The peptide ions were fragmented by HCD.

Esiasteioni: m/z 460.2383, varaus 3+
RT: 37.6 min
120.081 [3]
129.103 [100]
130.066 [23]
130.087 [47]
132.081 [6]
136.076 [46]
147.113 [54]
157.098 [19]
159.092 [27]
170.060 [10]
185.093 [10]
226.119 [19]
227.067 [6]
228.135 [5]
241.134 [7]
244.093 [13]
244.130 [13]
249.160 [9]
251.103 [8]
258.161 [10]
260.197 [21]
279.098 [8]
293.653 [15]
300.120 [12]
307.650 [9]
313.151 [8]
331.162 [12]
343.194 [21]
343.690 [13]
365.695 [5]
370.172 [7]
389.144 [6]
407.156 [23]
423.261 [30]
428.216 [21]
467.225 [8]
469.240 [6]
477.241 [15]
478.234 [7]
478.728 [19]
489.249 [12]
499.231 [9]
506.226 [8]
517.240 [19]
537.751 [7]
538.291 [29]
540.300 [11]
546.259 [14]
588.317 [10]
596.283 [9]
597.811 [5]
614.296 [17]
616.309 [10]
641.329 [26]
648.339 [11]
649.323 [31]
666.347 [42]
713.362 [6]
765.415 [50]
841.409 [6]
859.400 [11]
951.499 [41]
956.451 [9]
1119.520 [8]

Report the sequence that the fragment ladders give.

Taking the precursor at m/z 460.2383 with its charge of 3+, we get a neutral mass of 1377.693 Da.

Reading the y ions from the C-terminus, with water plus a proton (19.018) as the start:
y1 147.113: +128.095 = K
y2 260.197: +113.084 = L/I
y3 423.261: +163.064 = Y
y4 538.291: +115.030 = D
y5 666.347: +128.056 = Q
y6 765.415: +99.068 = V
y7 951.499: +186.084 = W
What remains between the final y ion and the whole peptide (MH+)? 427.20 = an unassigned stretch

b ladder from the N-terminus, baseline proton = 1.007:
b2 185.093: +184.086 = a gap that fits P + S (order open)
b3 300.120: +115.027 = D
b4 428.216: +128.096 = K
b5 614.296: +186.080 = W
b6 713.362: +99.066 = V
b8 956.451: +243.089 = a gap that fits D + Q, or E + N, or G + W (order open)
b9 1119.520: +163.069 = Y
Remaining mass between the last b ion and MH+ - H2O: 241.17 = a gap that fits K + L/I (order open)

That gives [184.086]DKWVQDYLK; these steps do not settle the rest. Each L may be isoleucine.

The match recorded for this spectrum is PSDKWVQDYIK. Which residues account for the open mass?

PS weighs 184.085, for the gap of 184.086.
The peptide's calculated mass is 1377.693 Da.

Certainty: 0.99
Annotation: 147.11 [y(1)] | 260.20 [y(2)] | 423.26 [y(3)] | 538.29 [y(4)] | 666.35 [y(5)] | 765.42 [y(6)] | 951.50 [y(7)] | 540.30 [y(8)(2+)] | 597.81 [y(9)(2+)] | 641.33 [y(10)(2+)] | 185.09 [b(2)] | 300.12 [b(3)] | 428.22 [b(4)] | 614.30 [b(5)] | 307.65 [b(5)(2+)] | 713.36 [b(6)] | 956.45 [b(8)] | 478.73 [b(8)(2+)] | 1119.52 [b(9)] | 129.10 [y(1)-H2O] | 130.09 [y(1)-NH3] | 648.34 [y(5)-H2O] | 649.32 [y(5)-NH3] | 596.28 [b(5)-H2O] | 157.10 [a(2)] | 228.14 [int(VQ)] | 244.09 [int(QD)] | 244.13 [int(DK)] | 251.10 [int(DY-CO)] | 279.10 [int(DY)] | 313.15 [int(SDK-H2O)] | 331.16 [int(SDK)] | 407.16 [int(QDY)] | 506.23 [int(VQDY)] | 517.24 [int(SDKW)] | 136.08 [immonium Y] | 159.09 [immonium W]